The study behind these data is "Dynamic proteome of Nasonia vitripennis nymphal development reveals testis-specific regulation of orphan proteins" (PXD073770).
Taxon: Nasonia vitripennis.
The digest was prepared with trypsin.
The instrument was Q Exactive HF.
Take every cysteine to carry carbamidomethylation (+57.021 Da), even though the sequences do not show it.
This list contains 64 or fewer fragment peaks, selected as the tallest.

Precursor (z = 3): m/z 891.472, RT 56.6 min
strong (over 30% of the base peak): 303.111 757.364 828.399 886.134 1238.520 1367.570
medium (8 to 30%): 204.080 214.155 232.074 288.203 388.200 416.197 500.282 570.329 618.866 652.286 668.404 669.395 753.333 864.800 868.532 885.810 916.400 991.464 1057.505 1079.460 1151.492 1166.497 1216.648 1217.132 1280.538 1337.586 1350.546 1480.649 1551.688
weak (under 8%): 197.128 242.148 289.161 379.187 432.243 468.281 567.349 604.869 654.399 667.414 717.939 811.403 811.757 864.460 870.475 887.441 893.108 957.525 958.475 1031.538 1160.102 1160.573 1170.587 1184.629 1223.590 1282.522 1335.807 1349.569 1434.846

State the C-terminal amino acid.
R, arginine.

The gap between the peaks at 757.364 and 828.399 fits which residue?
Taking the difference yields 71.035, in agreement with alanine (A), residue mass 71.037.

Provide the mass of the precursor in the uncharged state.
Take the m/z, subtract 1.00728, multiply what remains by 3, and you get 2671.394 Da.

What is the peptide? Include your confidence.
  VGKGEVVKAPGTLVVSCYAPCPDIR	near certain, 99%

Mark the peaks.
[(288.203, "y2"), (379.187, "y6 2+"), (468.281, "int PGTLV"), (500.282, "y4"), (567.349, "int PGTLVV"), (570.329, "b6"), (618.866, "b13 2+"), (668.404, "b14 2+"), (669.395, "b7"), (717.939, "b15 2+"), (757.364, "y6"), (828.399, "y7"), (868.532, "b9"), (885.810, "p-NH3 3+"), (991.464, "y8"), (1151.492, "y9"), (1238.520, "y10"), (1335.807, "b14"), (1337.586, "y11"), (1434.846, "b15")]

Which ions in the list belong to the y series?
y2, y4, y6, y7, y8, y9, y10 and y11.

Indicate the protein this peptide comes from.
Phosphoribosylformylglycinamidine synthase (A0A7M7QV66), residues 809 to 833.

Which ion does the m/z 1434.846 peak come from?
Identity of m/z 1434.846: b15 - the first 15 residues (VGKGEVVKAPGTLVV), charge 1+.

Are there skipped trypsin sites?
Number missed: 2, directly after K3 and K8.